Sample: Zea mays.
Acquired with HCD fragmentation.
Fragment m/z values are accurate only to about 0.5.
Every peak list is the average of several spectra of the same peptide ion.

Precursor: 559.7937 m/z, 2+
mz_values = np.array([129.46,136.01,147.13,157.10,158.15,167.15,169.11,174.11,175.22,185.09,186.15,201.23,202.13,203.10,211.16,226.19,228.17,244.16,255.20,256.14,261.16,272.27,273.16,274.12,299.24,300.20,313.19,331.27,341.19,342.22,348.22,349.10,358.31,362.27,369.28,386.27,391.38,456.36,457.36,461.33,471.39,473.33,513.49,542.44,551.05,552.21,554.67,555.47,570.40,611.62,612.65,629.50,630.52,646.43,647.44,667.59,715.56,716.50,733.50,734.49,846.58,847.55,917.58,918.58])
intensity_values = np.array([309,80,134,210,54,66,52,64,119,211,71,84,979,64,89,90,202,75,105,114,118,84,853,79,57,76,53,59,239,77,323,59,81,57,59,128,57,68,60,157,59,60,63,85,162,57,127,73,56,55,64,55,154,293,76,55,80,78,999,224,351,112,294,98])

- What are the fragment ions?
  147.13	y1
261.16	y2
348.22	y3
461.33	y4
646.43	y6
733.50	y7
846.58	y8
917.58	y9
202.13	b2
273.16	b3
386.27	b4
473.33	b5
244.16	y2-NH3
331.27	y3-NH3
185.09	b2-NH3
255.20	b3-H2O
256.14	b3-NH3
369.28	b4-NH3
456.36	b5-NH3
174.11	a2
358.31	a4
551.05	precursor-H2O++
647.44	y6 isotope
734.49	y7 isotope
847.55	y8 isotope
918.58	y9 isotope

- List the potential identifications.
  SNALSGQISNK (very strong)

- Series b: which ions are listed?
  b2, b3, b4 and b5.

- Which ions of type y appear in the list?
  y1, y2, y3, y4, y6, y7, y8 and y9.